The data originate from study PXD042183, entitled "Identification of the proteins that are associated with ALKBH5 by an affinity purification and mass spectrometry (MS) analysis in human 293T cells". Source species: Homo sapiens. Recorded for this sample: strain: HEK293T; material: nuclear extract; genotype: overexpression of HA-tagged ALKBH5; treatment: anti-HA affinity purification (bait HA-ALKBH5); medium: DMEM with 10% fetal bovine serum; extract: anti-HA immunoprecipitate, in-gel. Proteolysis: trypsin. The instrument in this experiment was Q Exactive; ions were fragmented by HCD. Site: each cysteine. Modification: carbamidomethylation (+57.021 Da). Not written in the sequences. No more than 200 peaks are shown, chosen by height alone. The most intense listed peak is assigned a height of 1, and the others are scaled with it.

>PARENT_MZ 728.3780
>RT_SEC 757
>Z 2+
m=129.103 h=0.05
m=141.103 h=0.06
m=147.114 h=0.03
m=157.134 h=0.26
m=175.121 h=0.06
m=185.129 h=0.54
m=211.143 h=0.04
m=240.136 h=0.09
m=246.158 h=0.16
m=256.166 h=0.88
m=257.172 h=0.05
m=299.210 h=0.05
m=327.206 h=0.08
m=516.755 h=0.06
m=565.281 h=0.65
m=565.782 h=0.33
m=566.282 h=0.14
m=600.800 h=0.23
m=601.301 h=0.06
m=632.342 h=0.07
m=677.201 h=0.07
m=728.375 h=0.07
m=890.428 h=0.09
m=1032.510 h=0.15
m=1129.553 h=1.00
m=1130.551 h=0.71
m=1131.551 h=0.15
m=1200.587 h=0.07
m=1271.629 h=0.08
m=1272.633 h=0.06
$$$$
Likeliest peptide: ALAAPAAEEKEEAR
Posterior probability: 99%
Modifications: none
Formula: C61H102N18O23
Theoretical neutral mass: 1454.7365 Da
Explained intensity: 96%
Cleavages seen: 8 of 13
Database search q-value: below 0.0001
Species: Homo sapiens
Fragment annotation:
175.121	y(1)
246.158	y(2)
632.342	y(5)
890.428	y(7)
1032.510	y(9)
516.755	y(9)²⁺
1129.553	y(10)
565.281	y(10)²⁺
1200.587	y(11)
600.800	y(11)²⁺
1271.629	y(12)
185.129	b(2)
256.166	b(3)
327.206	b(4)
157.134	a(2)
299.210	a(4)
728.375	p²⁺
240.136	int. AAP
257.172	b(3) iso1
565.782	y(10)²⁺ iso1
566.282	y(10)²⁺ iso2
601.301	y(11)²⁺ iso1
1130.551	y(10) iso1
1131.551	y(10) iso2
1272.633	y(12) iso1